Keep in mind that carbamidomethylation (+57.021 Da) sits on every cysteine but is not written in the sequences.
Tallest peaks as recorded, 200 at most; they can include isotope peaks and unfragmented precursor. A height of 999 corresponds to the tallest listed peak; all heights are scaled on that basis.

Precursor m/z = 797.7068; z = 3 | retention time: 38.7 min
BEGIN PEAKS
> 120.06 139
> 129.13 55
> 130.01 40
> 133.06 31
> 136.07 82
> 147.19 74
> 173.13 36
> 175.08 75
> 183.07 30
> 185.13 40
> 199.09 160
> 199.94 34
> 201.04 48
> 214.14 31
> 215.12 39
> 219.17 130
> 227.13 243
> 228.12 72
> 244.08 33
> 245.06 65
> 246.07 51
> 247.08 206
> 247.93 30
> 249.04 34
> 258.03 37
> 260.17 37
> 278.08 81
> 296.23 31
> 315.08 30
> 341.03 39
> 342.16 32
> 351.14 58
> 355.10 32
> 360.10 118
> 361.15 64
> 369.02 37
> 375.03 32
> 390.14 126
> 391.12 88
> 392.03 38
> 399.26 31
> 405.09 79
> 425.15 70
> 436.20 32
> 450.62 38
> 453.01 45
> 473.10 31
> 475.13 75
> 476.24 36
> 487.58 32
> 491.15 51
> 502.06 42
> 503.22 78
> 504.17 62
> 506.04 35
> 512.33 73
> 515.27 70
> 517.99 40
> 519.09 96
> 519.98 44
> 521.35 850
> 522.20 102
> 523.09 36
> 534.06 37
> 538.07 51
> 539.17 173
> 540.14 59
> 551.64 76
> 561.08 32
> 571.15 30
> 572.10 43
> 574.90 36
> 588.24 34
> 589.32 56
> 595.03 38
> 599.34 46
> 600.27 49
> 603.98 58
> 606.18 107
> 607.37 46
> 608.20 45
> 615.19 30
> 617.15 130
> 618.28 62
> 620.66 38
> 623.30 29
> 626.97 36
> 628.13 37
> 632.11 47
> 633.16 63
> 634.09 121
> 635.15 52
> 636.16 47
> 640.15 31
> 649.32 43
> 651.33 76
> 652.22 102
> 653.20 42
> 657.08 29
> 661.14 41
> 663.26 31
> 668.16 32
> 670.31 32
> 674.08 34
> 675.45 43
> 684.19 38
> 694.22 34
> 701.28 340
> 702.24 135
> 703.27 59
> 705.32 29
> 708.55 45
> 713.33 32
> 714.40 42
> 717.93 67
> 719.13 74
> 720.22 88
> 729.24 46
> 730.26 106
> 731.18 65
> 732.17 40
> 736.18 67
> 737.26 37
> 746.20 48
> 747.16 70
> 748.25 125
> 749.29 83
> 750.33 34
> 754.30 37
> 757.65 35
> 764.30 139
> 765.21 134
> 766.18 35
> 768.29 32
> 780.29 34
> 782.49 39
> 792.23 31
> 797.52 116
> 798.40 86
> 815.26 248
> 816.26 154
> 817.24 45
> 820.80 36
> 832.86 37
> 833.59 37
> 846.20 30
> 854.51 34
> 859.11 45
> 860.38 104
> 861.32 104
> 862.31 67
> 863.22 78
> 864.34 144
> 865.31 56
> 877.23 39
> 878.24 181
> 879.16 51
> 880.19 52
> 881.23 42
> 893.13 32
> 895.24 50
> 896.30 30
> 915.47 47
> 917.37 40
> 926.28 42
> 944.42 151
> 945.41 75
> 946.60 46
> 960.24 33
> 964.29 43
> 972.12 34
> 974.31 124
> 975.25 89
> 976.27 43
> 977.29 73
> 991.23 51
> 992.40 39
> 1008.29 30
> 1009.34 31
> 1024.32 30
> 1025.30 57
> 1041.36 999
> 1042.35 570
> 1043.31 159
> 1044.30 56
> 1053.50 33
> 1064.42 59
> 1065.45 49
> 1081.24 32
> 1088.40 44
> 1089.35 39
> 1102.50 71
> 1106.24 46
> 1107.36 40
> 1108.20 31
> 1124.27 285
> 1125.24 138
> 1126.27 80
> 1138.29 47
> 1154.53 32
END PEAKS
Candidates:
1) VFIMDNCEDLIPEYLNFMK [confident, 99%]
PTMs: only the fixed ones | Formula: C108H163N23O32S3 | Matched intensity: 33% | Cleavages seen: 15 of 18 | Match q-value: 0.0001 | Neutral mass: 2390.099 Da | Order not shown by the fragments: V1-F2, C7-E8, M18-K19
Peak identities: 278.08 = y2; 425.15 = y3; 539.17 = y4; 652.22 = y5; 815.26 = y6; 944.42 = y7; 1041.36 = y8; 521.35 = y8²⁺; 1154.53 = y9; 247.08 = b2; 360.10 = b3; 491.15 = b4; 606.18 = b5; 720.22 = b6; 1009.34 = b8; 1124.27 = b9; 861.32 = b14-H2O²⁺; 120.06 = F immonium; 136.07 = Y immonium; 540.14 = y4 M+1; 607.37 = b5 M+1; 653.20 = y5 M+1; 816.26 = y6 M+1; 945.41 = y7 M+1; 1042.35 = y8 M+1; 1125.24 = b9 M+1

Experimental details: Organisms in this study: Drosophila melanogaster and Homo sapiens. Conditions of this sample: strain: S2. Peptides were generated by digestion with trypsin. Spectrometer: Orbitrap Fusion. The fragment scans are low resolution (about ±0.5 m/z).